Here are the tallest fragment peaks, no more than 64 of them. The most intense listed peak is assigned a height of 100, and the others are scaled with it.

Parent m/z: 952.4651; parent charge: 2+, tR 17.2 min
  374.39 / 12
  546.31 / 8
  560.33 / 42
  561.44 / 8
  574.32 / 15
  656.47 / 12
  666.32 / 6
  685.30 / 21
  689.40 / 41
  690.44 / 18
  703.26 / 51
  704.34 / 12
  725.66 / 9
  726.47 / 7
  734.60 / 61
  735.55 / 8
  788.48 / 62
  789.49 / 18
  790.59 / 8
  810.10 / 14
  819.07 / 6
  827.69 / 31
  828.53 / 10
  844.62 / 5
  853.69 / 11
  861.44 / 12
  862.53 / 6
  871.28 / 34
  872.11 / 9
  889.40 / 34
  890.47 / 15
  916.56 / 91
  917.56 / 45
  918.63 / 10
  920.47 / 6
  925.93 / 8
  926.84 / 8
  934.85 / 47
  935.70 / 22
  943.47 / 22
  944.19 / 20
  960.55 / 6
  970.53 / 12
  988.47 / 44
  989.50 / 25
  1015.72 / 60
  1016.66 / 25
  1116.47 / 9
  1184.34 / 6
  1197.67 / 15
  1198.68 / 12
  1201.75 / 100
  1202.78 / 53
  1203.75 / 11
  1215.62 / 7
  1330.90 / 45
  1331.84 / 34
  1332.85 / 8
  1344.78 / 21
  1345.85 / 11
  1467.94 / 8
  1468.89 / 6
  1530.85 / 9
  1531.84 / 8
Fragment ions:
1201.75 y10
916.56 y8
788.48 y7
734.60 y12^2
1015.72 y9
1202.78 y10 13C
703.26 b6
917.56 y8 13C
1330.90 y11
988.47 b8
560.33 y5
689.40 y6
1331.84 y11 13C
889.40 b7
871.28 y15^2
827.69 y14^2
989.50 b8 13C
1016.66 y9 13C
943.47 parent-H2O^2
1344.78 b11
685.30 b6-H2O
789.49 y7 13C
690.44 y6 13C
574.32 b5
890.47 b7 13C
1197.67 b10-H2O
861.44 a7
374.39 y3
1198.68 b10-H2O 13C
970.53 b8-H2O
704.34 b6 13C
1345.85 b11 13C
1116.47 b9
1530.85 b13
725.66 y12-H2O^2
1467.94 y12
561.44 y5 13C
1531.84 b13 13C
546.31 a5
1215.62 b10
960.55 a8
1468.89 y12 13C
Assignment: YSGEHEWVKVEGEKAR, probability 99%
Mods: none
Formula: C84H126N24O27
Calculated mass: 1902.9224 Da
Precursor error: -3.6 ppm
Intensity explained: 82%
Backbone bonds with an ion: 11 of 15
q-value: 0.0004
Protein: Glycine cleavage system H protein (gcvH, O32174)
Protein's organism: Bacillus subtilis
Neutral mass: 1902.916 Da

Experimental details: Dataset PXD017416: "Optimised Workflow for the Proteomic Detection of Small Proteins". Derived from Bacillus subtilis subsp. subtilis str. 168. Cells sonicated; optional small-protein enrichment on 8.5 nm pore styrene-divinylbenzene resin; TCEP/iodoacetamide; digestion with trypsin, Lys-C or Arg-C (RapiGest in main experiment); C18 tips; nanoLC C18 20 cm; top20 CID on Orbitrap Elite or top10 HCD on Q Exactive. Sample conditions: strain: 168 trp+; material: cells (intracellular proteins); extract: Arg-C digest; method: LTQ Orbitrap Elite, CID. The proteins were cleaved with trypsin. Frag. method: CID. Fragment tolerance: 0.5 m/z.